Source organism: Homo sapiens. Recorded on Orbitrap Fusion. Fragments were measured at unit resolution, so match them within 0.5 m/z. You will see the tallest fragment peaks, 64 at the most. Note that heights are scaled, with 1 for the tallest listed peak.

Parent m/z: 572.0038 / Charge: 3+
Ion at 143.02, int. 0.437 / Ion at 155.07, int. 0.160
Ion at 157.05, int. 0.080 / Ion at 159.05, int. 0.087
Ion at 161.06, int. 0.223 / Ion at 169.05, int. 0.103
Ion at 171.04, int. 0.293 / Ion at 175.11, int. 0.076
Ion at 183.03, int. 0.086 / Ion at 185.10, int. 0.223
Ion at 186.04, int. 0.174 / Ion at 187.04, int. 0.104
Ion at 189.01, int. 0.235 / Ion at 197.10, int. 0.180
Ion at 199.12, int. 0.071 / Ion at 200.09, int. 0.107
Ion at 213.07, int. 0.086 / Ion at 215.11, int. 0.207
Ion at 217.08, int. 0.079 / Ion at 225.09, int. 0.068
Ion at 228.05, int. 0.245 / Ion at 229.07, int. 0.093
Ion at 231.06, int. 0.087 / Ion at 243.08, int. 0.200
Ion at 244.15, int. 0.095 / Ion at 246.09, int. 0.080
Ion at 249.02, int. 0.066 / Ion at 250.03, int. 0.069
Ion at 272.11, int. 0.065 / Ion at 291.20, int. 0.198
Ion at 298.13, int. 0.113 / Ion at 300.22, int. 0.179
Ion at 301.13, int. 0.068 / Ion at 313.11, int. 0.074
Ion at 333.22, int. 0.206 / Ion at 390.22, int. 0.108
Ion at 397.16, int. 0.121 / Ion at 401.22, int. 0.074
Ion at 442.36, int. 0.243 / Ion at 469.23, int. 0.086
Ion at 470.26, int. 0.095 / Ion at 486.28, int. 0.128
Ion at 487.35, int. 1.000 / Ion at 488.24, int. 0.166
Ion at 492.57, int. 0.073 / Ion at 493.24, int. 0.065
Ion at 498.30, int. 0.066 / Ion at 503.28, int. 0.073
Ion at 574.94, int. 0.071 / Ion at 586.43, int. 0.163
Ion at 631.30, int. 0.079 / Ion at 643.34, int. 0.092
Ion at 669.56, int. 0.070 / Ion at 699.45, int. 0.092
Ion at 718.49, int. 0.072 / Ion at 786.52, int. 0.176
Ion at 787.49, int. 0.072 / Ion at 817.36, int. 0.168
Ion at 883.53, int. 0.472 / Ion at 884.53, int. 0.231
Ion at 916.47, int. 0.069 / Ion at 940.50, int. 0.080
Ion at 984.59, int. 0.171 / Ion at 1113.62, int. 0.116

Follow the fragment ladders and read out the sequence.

The precursor ion (m/z 572.0038, charge 3+) has a neutral mass of 1712.990 Da.

Starting from water plus a proton (19.018), the y series reads from the C-terminus:
y? 155.07: +136.05 = a gap, not read here
y? 291.20: +136.13 = a gap, not read here
y? 390.22: +99.02 = V
y? 487.35: +97.13 = P
y? 586.43: +99.08 = V
y? 699.45: +113.02 = L/I
y? 786.52: +87.07 = S
y? 883.53: +97.01 = P
y? 984.59: +101.06 = T
y? 1113.62: +129.03 = E
From the end of the y ladder to the whole peptide (MH+): 600.38 = a gap, not read here

b ions: N-terminus first, starting mass one proton (1.007):
b2 189.01: +188.00 = possibly G + M, or S + T (order not shown)
b3 246.09: +57.08 = G

Across the two ladders, b 246.09 to the complement of y 1113.62: 355.29 = a gap, not read here

Reading, N- to C-terminus: [188.00 Da]G[355.29 Da]ETPSLVPV[136.13 Da][136.05 Da] (unresolved stretches are given as masses). Read L as L or I.

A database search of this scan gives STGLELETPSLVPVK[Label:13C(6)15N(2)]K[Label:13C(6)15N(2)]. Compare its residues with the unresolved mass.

ST weighs 188.080, for the gap of 188.00.
LEL weighs 355.211, for the gap of 355.29.
K[Label:13C(6)15N(2)] weighs 136.109, for the gap of 136.13.
K[Label:13C(6)15N(2)] weighs 136.109, for the gap of 136.05.
Its calculated mass is 1712.989 Da, and the precursor gives 1712.990.

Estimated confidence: near certain
Peak identities: y4 487.35, y8 883.53, b2-H2O 171.04, b3-H2O 228.05, y8++ 442.36, b2 189.01, y8 isotope 884.53, a2 161.06, y2 291.20, y7 786.52, y9 984.59, y5 586.43, y1 155.07, y10 1113.62, y3 390.22, y4-NH3 or b5-H2O 470.26, y6 699.45, b3 246.09, y7 isotope 787.49, y12-H2O++ 669.56, y9++ 493.24